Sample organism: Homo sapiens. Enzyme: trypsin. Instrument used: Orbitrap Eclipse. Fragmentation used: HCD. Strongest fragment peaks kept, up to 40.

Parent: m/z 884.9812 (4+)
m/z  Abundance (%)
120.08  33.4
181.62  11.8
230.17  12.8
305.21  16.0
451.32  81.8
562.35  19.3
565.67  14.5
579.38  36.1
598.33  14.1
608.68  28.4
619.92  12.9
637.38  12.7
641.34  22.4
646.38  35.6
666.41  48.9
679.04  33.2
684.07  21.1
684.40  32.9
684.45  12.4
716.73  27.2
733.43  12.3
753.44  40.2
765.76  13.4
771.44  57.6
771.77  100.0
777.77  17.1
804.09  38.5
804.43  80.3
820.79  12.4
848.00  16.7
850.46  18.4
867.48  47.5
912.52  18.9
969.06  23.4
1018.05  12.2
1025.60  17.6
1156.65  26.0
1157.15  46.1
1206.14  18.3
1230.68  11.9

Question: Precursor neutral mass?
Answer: 3535.896 Da, calculated as (m/z − 1.00728) × 4.

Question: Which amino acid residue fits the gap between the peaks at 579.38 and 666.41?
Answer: The observed gap, 87.03, agrees with the residue mass of serine (S), 87.03.

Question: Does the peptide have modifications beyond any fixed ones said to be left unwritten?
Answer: Yes, the following: a TMTpro tag on the N-terminus, a TMTpro tag on K1, a TMTpro tag on K2, phosphorylation on S3 and a TMTpro tag on K19.

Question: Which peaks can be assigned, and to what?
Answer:
| m/z | ion |
|---|---|
| 451.32 | y1+ |
| 804.43 | b12+++ isotope |
| 666.41 | y3+ |
| 867.48 | y5+ |
| 1157.15 | b12-H3PO4++ isotope |
| 753.44 | y4+ |
| 804.09 | b12+++ |
| 579.38 | y2+ |
| 120.08 | immonium F |
| 679.04 | b9+++ |
| 716.73 | b10+++ |
| 1156.65 | b12-H3PO4++ |
| 969.06 | b9-H3PO4++ |
| 641.34 | b8+++ |
| 562.35 | y2-NH3+ |
| 912.52 | b8-H3PO4++ |
| 850.46 | y5-NH3+ |
| 1025.60 | b10-H3PO4++ |
| 848.00 | b7-H3PO4++ |
| 305.21 | cleaved tag |
| 598.33 | b7+++ |
| 619.92 | b3-H3PO4++ |
| 684.45 | b4-H3PO4++ |
| 733.43 | b4++ |
| 1018.05 | b9++ |

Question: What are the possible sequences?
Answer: [TMTpro]-K[TMTpro]K[TMTpro]S[Phospho]EPDDELLFDFLNSSQK[TMTpro]
Conf.: 99%